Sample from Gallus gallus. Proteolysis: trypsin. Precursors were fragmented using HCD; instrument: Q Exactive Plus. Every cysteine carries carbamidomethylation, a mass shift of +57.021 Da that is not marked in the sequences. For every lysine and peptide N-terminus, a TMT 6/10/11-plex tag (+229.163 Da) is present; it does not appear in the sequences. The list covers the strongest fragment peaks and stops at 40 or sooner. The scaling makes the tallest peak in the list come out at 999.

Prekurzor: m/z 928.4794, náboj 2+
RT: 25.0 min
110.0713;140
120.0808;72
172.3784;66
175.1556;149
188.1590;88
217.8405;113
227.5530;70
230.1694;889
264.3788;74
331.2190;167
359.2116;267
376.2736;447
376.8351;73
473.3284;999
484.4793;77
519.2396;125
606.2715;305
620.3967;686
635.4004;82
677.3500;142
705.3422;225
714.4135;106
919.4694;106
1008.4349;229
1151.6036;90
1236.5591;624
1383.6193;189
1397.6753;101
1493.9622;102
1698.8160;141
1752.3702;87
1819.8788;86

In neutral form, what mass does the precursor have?
The value is 1854.944 Da, the product of (m/z − 1.00728) and 2.

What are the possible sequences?
ECSVTSDIDFPK
Estimated confidence: secure, 99%

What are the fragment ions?
376.2736,y_1
473.3284,y_2
620.3967,y_3
1151.6036,y_8
359.2116,b_1
519.2396,b_2
606.2715,b_3
705.3422,b_4
1008.4349,b_7
1236.5591,b_9
1383.6193,b_10
331.2190,a_1
677.3500,a_4
919.4694,precursor-H2O²⁺
120.0808,Imm-F
230.1694,intact tag

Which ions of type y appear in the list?
y1, y2, y3 and y8.

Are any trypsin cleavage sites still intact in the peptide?
There are none.

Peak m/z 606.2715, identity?
m/z 606.2715 is labelled b_3, which refers to the first 3 residues (ECS), charge 1+.